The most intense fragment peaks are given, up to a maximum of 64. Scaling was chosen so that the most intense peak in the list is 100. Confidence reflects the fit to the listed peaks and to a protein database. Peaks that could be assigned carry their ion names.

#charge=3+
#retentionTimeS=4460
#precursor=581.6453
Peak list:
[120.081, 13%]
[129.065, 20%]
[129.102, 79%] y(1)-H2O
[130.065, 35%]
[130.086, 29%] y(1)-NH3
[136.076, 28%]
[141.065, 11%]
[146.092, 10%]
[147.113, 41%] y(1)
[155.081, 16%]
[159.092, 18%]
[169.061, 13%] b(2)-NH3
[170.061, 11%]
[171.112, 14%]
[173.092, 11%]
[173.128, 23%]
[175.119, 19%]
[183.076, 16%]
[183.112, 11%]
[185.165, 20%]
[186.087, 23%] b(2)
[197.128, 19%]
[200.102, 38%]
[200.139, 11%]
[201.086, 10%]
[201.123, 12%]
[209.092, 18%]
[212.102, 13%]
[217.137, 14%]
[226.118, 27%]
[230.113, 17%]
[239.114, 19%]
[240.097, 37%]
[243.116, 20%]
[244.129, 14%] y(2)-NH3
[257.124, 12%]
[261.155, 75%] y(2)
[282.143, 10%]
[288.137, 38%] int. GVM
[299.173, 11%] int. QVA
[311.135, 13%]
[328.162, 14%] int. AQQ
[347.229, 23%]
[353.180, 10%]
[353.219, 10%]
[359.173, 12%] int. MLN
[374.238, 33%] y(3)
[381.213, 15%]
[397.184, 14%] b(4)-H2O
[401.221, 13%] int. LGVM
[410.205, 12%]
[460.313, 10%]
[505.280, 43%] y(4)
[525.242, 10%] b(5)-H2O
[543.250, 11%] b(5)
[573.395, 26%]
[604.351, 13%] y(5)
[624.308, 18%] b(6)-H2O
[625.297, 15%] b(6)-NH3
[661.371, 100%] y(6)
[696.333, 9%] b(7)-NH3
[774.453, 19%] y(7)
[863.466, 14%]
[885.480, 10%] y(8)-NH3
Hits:
1) ANTQQVAQQLGVMLNK - almost certain, 99%
Modified residues: none | Monoisotopic mass: 1741.9145 Da | Explained intensity: 49% | Bond coverage: 9 of 15 | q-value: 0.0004 | Protein's organism: Priestia megaterium | Measured neutral mass: 1741.914 Da | Residues whose order the peaks leave open: A1-N2, T3-Q5, V6-Q9

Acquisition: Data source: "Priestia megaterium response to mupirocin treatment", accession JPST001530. The sample was taken from Priestia megaterium NBRC 15308 = ATCC 14581. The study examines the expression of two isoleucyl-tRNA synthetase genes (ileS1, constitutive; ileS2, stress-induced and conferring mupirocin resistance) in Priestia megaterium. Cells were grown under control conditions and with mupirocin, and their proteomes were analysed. Sample details: strain: NBRC 15308 (ATCC 14581). Enzyme: trypsin. The mass spectrometer used for acquisition was Q Exactive.